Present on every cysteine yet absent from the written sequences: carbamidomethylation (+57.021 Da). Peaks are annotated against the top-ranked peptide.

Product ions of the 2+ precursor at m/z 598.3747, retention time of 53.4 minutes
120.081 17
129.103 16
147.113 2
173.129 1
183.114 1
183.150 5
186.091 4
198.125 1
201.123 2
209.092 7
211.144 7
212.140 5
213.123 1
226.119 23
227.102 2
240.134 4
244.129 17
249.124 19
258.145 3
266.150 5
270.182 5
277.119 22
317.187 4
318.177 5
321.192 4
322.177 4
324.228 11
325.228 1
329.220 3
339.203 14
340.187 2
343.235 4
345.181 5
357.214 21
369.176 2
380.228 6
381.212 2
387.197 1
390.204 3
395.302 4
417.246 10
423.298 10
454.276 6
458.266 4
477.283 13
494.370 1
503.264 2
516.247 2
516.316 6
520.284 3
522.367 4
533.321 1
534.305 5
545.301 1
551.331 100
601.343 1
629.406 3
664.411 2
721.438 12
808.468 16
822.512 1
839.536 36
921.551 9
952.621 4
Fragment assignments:
- 147.113: y1 +K
- 318.177: y3 +GN
- 417.246: y4 +V
- 516.316: y5 +V
- 839.536: y8 +PLL
- 952.621: y9 +I
- 244.129: b2 +DK
- 357.214: b3 +I
- 129.103: y1-H2O
- 822.512: y8-NH3
- 226.119: b2-H2O
- 227.102: b2-NH3
- 339.203: b3-H2O
- 340.187: b3-NH3
- 329.220: a3
- 324.228: int(IPL)
- 423.298: int(PLLV)
- 522.367: int(PLLVV)
Top candidate: DKIPLLVVGNK (0.99)
Modified residues: none
Elemental formula: C55H98N14O15
Source protein: Ras-related protein Ral-B (RALB, P11234)
Location: 119-129
Measured neutral mass: 1194.735 Da

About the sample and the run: Sample from Homo sapiens. Fragmentation was done with HCD.